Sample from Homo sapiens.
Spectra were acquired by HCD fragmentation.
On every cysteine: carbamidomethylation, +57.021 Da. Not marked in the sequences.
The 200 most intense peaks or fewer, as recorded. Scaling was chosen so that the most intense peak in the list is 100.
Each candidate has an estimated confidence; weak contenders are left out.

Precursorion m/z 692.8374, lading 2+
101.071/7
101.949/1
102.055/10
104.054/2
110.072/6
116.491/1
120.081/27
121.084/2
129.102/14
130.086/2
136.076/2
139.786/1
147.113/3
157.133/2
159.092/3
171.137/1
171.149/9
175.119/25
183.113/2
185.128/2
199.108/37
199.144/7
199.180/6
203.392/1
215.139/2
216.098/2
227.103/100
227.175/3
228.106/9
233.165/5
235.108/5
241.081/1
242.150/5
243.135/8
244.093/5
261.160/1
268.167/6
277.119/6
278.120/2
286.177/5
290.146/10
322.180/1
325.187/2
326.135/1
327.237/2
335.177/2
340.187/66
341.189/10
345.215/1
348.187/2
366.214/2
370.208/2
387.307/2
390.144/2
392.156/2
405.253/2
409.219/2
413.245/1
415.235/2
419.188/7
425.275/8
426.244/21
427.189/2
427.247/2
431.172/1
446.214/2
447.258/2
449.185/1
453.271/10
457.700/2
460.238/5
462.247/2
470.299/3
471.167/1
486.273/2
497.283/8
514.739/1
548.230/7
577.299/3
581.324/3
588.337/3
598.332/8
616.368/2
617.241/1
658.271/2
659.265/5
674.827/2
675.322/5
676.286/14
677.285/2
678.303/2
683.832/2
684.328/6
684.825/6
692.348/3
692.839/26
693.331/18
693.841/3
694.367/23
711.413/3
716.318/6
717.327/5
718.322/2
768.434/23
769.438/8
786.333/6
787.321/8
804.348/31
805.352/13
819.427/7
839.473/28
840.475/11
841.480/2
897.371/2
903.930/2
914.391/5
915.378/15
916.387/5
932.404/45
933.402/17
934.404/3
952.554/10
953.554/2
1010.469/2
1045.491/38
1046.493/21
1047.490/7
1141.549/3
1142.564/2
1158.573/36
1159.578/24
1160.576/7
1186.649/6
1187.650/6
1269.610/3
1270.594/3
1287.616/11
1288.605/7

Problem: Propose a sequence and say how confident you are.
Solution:
- PELLQQQEEDR [99%]

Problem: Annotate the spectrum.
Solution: 175.12 is y1+, 290.15 is y2+, 419.19 is y3+, 548.23 is y4+, 676.29 is y5+, 804.35 is y6+, 932.40 is y7+, 1045.49 is y8+, 1158.57 is y9+, 1287.62 is y10+, 227.10 is b2+, 340.19 is b3+, 453.27 is b4+, 581.32 is b5+, 659.27 is y5-NH3+, 786.33 is y6-H2O+, 787.32 is y6-NH3+, 914.39 is y7-H2O+, 915.38 is y7-NH3+, 457.70 is y7-H2O++, 514.74 is y8-NH3++, 1141.55 is y9-NH3+, 1269.61 is y10-H2O+, 1270.59 is y10-NH3+, 199.11 is a2+, 425.28 is a4+, 683.83 is prec-H2O++, 684.33 is prec-NH3++, 692.84 is prec++, 199.18 is internal-LL-CO, 215.14 is internal-EL-CO, 227.18 is internal-LL, 242.15 is internal-LQ, 243.14 is internal-EL, 370.21 is internal-LQQ, 101.07 is imm Q, 102.06 is imm E, 228.11 is b2+ 13C, 341.19 is b3+ 13C, 677.29 is y5+ 13C, 684.83 is prec-NH3++ 13C, 805.35 is y6+ 13C, 916.39 is y7-NH3+ 13C, 933.40 is y7+ 13C, 934.40 is y7+ 13C2, 1046.49 is y8+ 13C, 1047.49 is y8+ 13C2, 1159.58 is y9+ 13C, 1160.58 is y9+ 13C2

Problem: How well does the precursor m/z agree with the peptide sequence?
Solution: Calculation gives m/z 692.8388, hence an error of -2.0 ppm.

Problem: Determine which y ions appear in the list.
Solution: y1, y2, y3, y4, y5, y6, y7, y8, y9 and y10.